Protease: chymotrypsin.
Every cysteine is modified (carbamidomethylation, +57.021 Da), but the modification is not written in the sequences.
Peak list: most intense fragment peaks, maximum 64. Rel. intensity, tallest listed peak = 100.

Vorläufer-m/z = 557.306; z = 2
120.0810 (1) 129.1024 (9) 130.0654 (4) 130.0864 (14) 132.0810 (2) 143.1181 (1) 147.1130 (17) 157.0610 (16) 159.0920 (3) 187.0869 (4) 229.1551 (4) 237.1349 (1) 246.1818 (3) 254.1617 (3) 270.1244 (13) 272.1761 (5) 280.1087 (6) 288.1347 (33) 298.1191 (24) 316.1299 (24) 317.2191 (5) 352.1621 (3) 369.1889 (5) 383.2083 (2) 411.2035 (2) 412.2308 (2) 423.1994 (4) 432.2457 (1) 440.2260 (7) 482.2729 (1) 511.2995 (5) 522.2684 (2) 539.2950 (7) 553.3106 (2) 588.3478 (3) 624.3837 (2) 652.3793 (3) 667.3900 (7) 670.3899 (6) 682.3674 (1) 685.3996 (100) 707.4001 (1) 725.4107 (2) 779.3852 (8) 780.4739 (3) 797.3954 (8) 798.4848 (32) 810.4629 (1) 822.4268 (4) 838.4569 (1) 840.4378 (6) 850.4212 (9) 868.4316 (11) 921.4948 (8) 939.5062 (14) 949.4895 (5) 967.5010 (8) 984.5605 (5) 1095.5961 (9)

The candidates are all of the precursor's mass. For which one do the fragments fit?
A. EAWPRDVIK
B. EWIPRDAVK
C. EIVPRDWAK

B = EWIPRDAVK.

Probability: 99%
Fragment matches:
y1-H2O 129.1024
y1-NH3 130.0864
y1 147.1130
imm. W 159.0920
y2-NH3 229.1551
y2 246.1818
internal PR 254.1617
a2 288.1347
b2-H2O 298.1191
b2 316.1299
y3 317.2191
internal PRD 369.1889
b3-H2O 411.2035
y4 432.2457
internal PRDA 440.2260
internal IPRD 482.2729
internal PRDAV 539.2950
y5 588.3478
y6-H2O 667.3900
b5 682.3674
y6 685.3996
b6-H2O 779.3852
y7-H2O 780.4739
b6 797.3954
y7 798.4848
a7 840.4378
b7-H2O 850.4212
b7 868.4316
a8 939.5062
b8-H2O 949.4895
b8 967.5010
y8 984.5605